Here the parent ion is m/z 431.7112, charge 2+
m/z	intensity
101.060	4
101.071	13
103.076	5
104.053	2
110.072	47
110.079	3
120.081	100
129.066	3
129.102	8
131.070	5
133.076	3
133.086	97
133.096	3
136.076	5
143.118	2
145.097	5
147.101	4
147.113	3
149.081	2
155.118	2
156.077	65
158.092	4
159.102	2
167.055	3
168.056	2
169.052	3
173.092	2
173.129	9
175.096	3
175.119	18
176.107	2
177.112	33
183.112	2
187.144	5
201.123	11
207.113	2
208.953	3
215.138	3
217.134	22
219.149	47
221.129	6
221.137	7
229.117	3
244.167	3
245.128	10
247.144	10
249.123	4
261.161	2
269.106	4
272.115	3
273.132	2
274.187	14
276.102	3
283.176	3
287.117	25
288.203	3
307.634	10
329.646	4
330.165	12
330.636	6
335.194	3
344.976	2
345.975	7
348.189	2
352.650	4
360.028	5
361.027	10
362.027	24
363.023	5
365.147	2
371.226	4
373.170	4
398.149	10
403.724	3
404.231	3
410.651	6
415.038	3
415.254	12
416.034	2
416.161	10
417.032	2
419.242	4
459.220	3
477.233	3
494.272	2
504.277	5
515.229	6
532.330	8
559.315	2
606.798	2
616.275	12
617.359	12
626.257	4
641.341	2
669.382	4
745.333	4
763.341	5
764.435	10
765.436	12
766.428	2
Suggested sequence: VFTVEMH
Certainty: secure, 99%
Chemical formula: C39H59N9O11S
Calculated mass: 861.4055 Da
Mass error: +2.7 ppm
Matched intensity: 40%
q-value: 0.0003
Measured neutral mass: 861.408 Da
Order not fixed by the main ion series: none
Identified fragments: [(104.053, "M immonium"), (110.072, "H immonium"), (120.081, "F immonium"), (156.077, "y1"), (219.149, "a2"), (247.144, "b2"), (269.106, "y2-H2O"), (287.117, "y2"), (330.165, "int. TVE"), (348.189, "b3"), (373.170, "y6-H2O++"), (398.149, "y3-H2O"), (416.161, "y3"), (477.233, "int. FTVE"), (515.229, "y4"), (616.275, "y5"), (745.333, "y6-H2O"), (763.341, "y6")]

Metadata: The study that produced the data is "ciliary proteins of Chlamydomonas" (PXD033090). Species of origin: Chlamydomonas reinhardtii. The sample: strain: 21gr (CC-1690, mt+); genotype: wild type; material: cilia. The protease used was trypsin. Setup: Q Exactive HF, HCD.